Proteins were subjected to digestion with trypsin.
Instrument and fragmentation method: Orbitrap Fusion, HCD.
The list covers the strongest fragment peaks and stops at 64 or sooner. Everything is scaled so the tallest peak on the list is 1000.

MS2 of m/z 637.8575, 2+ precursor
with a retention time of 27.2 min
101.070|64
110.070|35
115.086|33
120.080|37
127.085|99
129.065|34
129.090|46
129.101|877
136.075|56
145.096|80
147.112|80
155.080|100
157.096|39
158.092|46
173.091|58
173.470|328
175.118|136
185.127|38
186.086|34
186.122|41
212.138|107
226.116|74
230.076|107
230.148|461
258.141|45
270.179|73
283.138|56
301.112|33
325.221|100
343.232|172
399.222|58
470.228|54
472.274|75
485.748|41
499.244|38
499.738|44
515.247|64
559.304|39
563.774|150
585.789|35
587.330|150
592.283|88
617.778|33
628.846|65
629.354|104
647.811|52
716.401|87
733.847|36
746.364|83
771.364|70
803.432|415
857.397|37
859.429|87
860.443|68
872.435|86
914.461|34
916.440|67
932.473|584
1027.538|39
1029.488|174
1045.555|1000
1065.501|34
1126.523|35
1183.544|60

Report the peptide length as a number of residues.
Number of residues: 11.

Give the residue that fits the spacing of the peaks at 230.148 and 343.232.
For a gap of 113.084, the match is leucine or isoleucine (L/I), with residue mass 113.084.

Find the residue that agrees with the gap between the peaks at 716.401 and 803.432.
Observed 87.031, residue mass 87.032, matched to serine (S).

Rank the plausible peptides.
{"TKLESSNQVLR": "99%"}

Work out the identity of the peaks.
  175.12 y(1)
  716.40 y(6)
  803.43 y(7)
  932.47 y(8)
  1045.56 y(9)
  587.33 y(10) 2+
  230.15 b(2)
  343.23 b(3)
  472.27 b(4)
  559.30 b(5)
  158.09 y(1)-NH3
  914.46 y(8)-H2O
  1027.54 y(9)-H2O
  212.14 b(2)-H2O
  325.22 b(3)-H2O
  485.75 b(9)-NH3 2+
  628.85 p-H2O 2+
  101.07 imm. Q

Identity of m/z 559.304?
It is b(5) at m/z 559.304: the first 5 residues (TKLES), charge 1+.

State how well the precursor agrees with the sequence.
By calculation the m/z is 637.8568, which means an error of +1.1 ppm.

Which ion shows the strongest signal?
The peak at m/z 1045.555 is assigned to y(9), which represents the last 9 residues (LESSNQVLR), charge 1+.